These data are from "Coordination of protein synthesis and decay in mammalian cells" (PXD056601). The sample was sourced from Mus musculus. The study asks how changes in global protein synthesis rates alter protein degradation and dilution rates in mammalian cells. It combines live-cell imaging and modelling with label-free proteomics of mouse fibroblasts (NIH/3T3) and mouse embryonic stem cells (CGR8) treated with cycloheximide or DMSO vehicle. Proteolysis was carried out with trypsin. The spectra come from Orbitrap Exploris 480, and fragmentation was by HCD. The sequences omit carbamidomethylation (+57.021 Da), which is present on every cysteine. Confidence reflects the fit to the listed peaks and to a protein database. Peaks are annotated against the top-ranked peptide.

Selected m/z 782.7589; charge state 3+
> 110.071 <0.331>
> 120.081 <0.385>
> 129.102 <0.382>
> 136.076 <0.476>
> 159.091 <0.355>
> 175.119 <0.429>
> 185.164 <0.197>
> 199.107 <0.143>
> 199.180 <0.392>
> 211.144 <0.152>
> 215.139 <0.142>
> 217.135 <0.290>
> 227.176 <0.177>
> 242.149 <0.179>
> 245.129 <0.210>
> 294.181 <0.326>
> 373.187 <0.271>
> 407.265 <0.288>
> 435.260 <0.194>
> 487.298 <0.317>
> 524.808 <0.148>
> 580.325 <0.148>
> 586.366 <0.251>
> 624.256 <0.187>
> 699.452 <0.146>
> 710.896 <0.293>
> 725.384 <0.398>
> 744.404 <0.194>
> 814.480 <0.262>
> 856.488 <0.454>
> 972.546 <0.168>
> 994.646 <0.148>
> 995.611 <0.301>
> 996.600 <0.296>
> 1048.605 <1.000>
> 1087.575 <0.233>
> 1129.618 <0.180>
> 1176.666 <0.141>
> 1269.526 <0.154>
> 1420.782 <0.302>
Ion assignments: {"110.071": "imm. H", "120.081": "imm. F", "136.076": "imm. Y", "159.091": "imm. W", "175.119": "y1", "199.107": "a2", "199.180": "internal LL-CO", "211.144": "internal PL", "217.135": "internal PF-CO", "227.176": "internal LL", "245.129": "internal PF", "373.187": "internal PFQ", "435.260": "b4-H2O", "524.808": "y8++", "580.325": "y9-NH3++", "710.896": "y11++", "725.384": "y5", "1048.605": "y8", "1176.666": "y9", "1420.782": "y11"}
Suggested sequence: EPLLATDWPFQPLIHLYHR, 75%; another sequence or form, 25%
Measured neutral mass: 2345.255 Da